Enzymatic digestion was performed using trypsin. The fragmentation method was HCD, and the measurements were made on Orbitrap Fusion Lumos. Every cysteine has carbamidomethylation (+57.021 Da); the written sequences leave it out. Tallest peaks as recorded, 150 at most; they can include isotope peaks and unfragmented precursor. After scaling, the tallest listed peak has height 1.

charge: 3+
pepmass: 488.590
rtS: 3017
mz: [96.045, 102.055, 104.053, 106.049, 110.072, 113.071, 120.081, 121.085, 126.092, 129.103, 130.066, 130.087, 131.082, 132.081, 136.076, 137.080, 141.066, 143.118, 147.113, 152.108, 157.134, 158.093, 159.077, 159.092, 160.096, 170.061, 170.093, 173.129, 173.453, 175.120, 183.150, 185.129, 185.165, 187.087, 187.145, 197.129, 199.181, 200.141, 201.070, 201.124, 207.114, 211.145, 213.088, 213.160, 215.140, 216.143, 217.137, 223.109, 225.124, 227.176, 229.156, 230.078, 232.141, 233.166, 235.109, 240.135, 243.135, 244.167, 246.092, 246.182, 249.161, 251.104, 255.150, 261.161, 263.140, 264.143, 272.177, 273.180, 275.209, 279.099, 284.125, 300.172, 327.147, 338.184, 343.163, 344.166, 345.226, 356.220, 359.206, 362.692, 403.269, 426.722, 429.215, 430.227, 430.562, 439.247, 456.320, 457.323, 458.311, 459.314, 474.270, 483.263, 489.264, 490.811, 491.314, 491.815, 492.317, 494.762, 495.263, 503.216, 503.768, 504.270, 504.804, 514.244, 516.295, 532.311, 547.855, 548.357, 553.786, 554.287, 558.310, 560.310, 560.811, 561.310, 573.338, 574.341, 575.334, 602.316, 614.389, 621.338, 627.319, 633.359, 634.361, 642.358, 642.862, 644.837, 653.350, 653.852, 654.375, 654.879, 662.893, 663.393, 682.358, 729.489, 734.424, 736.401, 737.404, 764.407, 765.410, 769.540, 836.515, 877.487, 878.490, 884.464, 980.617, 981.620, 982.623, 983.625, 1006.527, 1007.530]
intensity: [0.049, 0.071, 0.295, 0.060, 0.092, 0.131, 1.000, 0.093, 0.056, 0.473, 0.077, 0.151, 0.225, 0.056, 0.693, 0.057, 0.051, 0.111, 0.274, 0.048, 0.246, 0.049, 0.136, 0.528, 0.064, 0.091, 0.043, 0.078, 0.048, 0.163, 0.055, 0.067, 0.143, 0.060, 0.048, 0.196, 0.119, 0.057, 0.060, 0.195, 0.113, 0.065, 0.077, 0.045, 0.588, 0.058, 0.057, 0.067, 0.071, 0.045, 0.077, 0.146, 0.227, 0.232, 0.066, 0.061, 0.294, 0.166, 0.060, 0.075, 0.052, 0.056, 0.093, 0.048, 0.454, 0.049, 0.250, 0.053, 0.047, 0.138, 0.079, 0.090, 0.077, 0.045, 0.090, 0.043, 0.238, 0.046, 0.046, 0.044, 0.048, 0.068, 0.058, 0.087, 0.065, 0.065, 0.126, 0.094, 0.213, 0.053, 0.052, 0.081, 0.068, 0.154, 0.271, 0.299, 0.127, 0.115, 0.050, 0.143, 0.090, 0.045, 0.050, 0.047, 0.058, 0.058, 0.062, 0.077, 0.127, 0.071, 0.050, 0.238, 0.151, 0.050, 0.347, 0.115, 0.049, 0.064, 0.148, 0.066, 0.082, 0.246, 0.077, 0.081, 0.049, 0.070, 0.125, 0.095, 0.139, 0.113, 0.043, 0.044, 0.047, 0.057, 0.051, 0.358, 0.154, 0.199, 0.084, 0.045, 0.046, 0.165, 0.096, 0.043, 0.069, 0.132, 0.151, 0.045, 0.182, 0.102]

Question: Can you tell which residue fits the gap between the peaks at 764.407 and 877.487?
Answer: The separation is 113.080, consistent with leucine or isoleucine (L/I) at residue mass 113.084.

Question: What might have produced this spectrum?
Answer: GTWLELMTEQKK
Certainty: very high

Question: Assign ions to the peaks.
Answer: 147.11 is y1, 275.21 is y2, 403.27 is y3, 532.31 is y4, 633.36 is y5, 764.41 is y6, 877.49 is y7, 439.25 is y7^2, 1006.53 is y8, 503.77 is y8^2, 560.31 is y9^2, 653.35 is y10^2, 159.08 is b2, 129.10 is y1-H2O, 130.09 is y1-NH3, 494.76 is y8-H2O^2, 644.84 is y10-NH3^2, 141.07 is b2-H2O, 327.15 is b3-H2O, 682.36 is b6-H2O, 131.08 is a2, 356.22 is internal LEL, 429.22 is internal WLE, 102.06 is E immonium, 104.05 is M immonium, 159.09 is W immonium, 160.10 is W immonium isotope, 495.26 is y8-H2O^2 isotope, 504.27 is y8^2 isotope, 560.81 is y9^2 isotope, 561.31 is y9^2 2nd isotope, 634.36 is y5 isotope, 653.85 is y10^2 isotope, 765.41 is y6 isotope, 878.49 is y7 isotope, 1007.53 is y8 isotope

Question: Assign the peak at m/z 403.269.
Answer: The ion observed at m/z 403.269 is y3. It represents the last 3 residues (QKK), charge 1+.

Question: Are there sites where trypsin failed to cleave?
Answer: 1, after K11.

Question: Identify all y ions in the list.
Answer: y1, y2, y3, y4, y5, y6, y7, y8, y9 and y10.

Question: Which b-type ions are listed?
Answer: b2.